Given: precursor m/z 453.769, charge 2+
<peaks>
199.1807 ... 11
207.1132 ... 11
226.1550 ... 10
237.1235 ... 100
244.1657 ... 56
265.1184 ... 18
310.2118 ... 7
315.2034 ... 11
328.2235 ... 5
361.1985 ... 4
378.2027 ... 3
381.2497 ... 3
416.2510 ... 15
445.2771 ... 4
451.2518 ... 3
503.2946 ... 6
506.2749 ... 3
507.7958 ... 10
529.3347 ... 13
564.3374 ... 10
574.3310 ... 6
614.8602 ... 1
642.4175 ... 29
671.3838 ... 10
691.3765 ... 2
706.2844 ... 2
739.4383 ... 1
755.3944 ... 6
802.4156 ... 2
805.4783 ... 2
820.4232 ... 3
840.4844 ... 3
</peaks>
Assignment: TYLITAPK
Confidence: 99%
PTMs: none | Calculated mass: 905.5222 Da | Intensity explained: 73% | Backbone bonds with an ion: 6 of 7 | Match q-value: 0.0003 | Measured neutral mass: 905.523 Da | Order not shown by the fragments: P7-K8
Fragment ions:
  226.1550 y2-H2O
  237.1235 a2
  244.1657 y2
  265.1184 b2
  310.2118 int. LIT-H2O
  315.2034 y3
  328.2235 int. LIT
  378.2027 b3
  416.2510 y4
  529.3347 y5
  642.4175 y6
  805.4783 y7

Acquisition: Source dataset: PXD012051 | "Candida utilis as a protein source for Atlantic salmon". Species of origin: Salmo salar. Experimental condition: material: blood plasma. The proteins were cleaved with trypsin. Acquisition instrument: Q Exactive.